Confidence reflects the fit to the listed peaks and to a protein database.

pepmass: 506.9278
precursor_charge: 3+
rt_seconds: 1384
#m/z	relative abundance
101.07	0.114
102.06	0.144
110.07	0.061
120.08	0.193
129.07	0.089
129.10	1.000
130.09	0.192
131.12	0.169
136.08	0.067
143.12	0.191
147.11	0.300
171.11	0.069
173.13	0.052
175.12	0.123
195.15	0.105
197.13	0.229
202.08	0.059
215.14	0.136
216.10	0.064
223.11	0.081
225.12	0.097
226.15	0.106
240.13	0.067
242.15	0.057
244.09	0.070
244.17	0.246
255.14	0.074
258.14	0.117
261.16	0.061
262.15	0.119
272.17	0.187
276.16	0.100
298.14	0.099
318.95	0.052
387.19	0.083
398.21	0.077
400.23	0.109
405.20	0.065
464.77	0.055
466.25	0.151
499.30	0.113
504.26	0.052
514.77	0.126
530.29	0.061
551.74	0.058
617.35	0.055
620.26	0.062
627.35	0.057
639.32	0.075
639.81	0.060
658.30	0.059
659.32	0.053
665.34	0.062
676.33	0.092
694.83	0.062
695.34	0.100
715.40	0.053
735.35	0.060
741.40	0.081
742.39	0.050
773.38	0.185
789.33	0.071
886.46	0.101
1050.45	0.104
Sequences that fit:
1) LQDSNTDKLVEEK, probability 99%
Modified residues: none; Precursor error: +2.8 ppm; Share of listed intensity explained: 35%; Backbone bonds with an ion: 6 of 12; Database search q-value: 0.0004; Protein match: Lysophospholipid acyltransferase 5 (nes, Q9VVX5); Species: Drosophila melanogaster; Neutral mass: 1517.762 Da; Order not shown by the fragments: L1-Q2, D3-K8
Matched peaks: 101.07: Q immonium, 102.06: E immonium, 129.10: y(1)-H2O, 130.09: y(1)-NH3, 147.11: y(1), 225.12: b(2)-NH3, 242.15: b(2), 258.14: y(2)-H2O, 276.16: y(2), 387.19: y(3)-H2O, 405.20: y(3), 504.26: y(4), 617.35: y(5), 639.32: y(11)^2, 694.83: y(12)-NH3^2

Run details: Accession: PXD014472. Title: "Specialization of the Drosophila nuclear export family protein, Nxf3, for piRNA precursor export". Sampled organism(s): Drosophila melanogaster. Recorded for this sample: strain: w1118; material: ovary; genotype: wild type (control); time: 3-5 days old; treatment: Nxf3 immunoprecipitation; extract: anti-Nxf3 immunoprecipitate, on-bead trypsin digest. Cleavage enzyme: trypsin. Setup: Q Exactive HF, HCD.